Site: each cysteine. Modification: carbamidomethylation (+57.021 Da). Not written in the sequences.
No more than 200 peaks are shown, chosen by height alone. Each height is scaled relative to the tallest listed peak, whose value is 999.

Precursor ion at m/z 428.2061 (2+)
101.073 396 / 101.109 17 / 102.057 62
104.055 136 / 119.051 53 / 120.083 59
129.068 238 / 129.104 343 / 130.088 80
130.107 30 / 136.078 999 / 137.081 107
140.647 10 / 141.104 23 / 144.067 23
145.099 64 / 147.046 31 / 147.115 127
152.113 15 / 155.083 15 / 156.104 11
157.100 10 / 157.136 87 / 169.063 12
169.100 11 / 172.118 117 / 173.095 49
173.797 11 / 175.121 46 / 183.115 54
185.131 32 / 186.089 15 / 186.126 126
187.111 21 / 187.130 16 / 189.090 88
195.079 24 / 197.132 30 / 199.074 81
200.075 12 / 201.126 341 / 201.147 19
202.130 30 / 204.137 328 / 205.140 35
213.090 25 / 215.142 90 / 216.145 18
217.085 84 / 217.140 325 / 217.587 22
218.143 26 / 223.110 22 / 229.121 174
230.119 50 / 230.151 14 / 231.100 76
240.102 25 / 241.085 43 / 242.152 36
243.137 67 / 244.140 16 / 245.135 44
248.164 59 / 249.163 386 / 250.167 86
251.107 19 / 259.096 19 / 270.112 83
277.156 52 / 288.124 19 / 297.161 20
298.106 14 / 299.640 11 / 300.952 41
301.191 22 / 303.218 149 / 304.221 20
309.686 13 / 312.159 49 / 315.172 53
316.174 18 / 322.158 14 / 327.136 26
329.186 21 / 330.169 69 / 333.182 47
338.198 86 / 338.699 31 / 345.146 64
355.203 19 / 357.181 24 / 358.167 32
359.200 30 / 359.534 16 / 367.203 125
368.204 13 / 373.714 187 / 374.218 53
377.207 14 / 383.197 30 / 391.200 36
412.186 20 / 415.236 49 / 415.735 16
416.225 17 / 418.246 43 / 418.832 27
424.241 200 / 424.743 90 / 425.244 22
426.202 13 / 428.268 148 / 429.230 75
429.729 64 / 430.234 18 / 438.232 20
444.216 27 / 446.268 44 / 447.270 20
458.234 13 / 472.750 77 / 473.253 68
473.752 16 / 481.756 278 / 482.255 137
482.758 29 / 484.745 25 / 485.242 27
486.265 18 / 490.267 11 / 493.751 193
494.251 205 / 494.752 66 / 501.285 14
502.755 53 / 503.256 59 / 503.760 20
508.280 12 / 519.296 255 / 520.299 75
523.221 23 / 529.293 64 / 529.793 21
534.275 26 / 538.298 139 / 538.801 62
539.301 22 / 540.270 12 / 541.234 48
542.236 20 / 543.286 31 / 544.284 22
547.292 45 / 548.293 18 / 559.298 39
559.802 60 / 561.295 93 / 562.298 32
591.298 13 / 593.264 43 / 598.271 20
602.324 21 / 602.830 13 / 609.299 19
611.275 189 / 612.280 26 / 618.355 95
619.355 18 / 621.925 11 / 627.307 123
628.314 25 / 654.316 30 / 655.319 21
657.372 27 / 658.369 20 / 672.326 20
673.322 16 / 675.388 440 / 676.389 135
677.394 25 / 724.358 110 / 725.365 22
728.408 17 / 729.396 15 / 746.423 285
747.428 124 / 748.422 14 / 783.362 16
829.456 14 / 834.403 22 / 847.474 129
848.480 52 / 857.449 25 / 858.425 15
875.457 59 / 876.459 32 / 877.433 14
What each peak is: 101.109 = imm. K, 102.057 = imm. E, 104.055 = imm. M, 129.104 = y1-H2O, 130.088 = y1-NH3, 130.107 = y1-H2O 13C, 136.078 = imm. Y, 137.081 = imm. Y 13C, 147.115 = y1, 186.126 = y2-H2O, 187.111 = y2-NH3, 187.130 = y2-H2O 13C, 204.137 = y2, 205.140 = y2 13C, 217.140 = a2, 218.143 = a2 13C, 245.135 = b2, 358.167 = int(IED), 367.203 = y3, 368.204 = y3 13C, 593.264 = y5-H2O, 611.275 = y5, 612.280 = y5 13C, 724.358 = y6, 725.365 = y6 13C
Rank 1: MIEDYGK
Confidence in the match: 0.98
Mods: none | Monoisotopic mass: 854.3844 Da | Precursor mass error: +15.5 ppm | Backbone bonds with an ion: 5 of 6 | Protein match: DUF2207 domain-containing protein (RAK27_04975, A0AAW9JRS7) | Protein positions: 388-394 | Species: Carnobacterium maltaromaticum | Neutral mass: 854.398 Da
Further peaks fit a co-eluting peptide: YIEEGKDLEGK/3 at m/z 427.56, with 277.156 = b2, 333.182 = y3, 446.268 = y4, 561.295 = y5, 875.457 = y8

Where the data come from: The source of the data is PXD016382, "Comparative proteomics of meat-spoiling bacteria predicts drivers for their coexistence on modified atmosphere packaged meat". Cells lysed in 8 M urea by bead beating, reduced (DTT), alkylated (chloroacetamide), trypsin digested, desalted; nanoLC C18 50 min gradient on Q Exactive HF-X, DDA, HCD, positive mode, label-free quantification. The sample: material: bacterial cells; medium: meat simulation medium; time: exponential growth phase. The protease here was trypsin. The peptide ions were fragmented by HCD; the mass spectrometer was Q Exactive HF-X.